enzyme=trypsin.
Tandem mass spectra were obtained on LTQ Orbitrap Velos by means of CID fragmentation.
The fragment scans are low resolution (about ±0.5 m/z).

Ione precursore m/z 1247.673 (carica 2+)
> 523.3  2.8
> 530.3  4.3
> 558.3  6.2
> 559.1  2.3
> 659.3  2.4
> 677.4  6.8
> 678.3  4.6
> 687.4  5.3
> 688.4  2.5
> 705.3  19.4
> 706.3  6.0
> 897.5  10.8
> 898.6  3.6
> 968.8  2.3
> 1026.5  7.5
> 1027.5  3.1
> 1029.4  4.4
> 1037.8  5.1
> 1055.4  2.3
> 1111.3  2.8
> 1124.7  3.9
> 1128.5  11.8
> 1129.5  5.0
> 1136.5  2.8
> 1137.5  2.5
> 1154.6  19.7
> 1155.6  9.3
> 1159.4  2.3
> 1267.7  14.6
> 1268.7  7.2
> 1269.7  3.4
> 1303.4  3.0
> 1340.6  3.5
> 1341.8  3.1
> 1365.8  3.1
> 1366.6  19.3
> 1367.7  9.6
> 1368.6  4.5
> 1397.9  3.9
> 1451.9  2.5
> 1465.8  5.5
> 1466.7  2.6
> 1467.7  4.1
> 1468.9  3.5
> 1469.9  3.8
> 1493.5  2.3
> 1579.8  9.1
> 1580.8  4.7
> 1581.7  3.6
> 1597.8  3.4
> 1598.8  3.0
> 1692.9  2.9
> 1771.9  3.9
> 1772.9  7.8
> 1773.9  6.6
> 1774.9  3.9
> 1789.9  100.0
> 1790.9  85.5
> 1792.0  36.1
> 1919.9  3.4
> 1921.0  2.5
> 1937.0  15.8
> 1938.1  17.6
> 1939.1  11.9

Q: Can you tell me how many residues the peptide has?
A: 22 residues.

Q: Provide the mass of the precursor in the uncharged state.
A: The neutral mass is 2493.331 Da, from (m/z − 1.00728) × 2.

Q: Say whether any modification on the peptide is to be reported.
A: Yes, record a heavy SILAC label on R22.

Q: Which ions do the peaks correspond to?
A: 530.3 a5 | 558.3 b5 | 559.1 b5 13C | 677.4 a6 | 687.4 b6-H2O | 688.4 b6-H2O 13C | 705.3 b6 | 706.3 b6 13C | 897.5 y8 or b8-H2O | 1026.5 y9 | 1027.5 y9 13C | 1029.4 b9 | 1128.5 b10 | 1129.5 b10 13C | 1136.5 y10-H2O | 1154.6 y10 | 1155.6 y10 13C | 1267.7 y11 | 1268.7 y11 13C | 1340.6 b12 | 1341.8 b12 13C | 1366.6 y12 | 1367.7 y12 13C | 1465.8 y13 | 1466.7 y13 13C | 1468.9 b13 | 1469.9 b13 13C | 1579.8 y14 | 1597.8 b14 | 1598.8 b14 13C | 1692.9 y15 | 1771.9 y16-H2O | 1772.9 y16-NH3 | 1773.9 y16-NH3 13C | 1789.9 y16 | 1790.9 y16 13C | 1919.9 y17-NH3 | 1921.0 y17-NH3 13C | 1937.0 y17 | 1938.1 y17 13C

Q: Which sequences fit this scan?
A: SVYAHFPINVVIQENGSLVEIR(+10)
P(correct): 99%

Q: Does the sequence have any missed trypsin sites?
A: Missed sites: 0.

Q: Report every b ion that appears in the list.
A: b5, b6, b9, b10, b12, b13 and b14.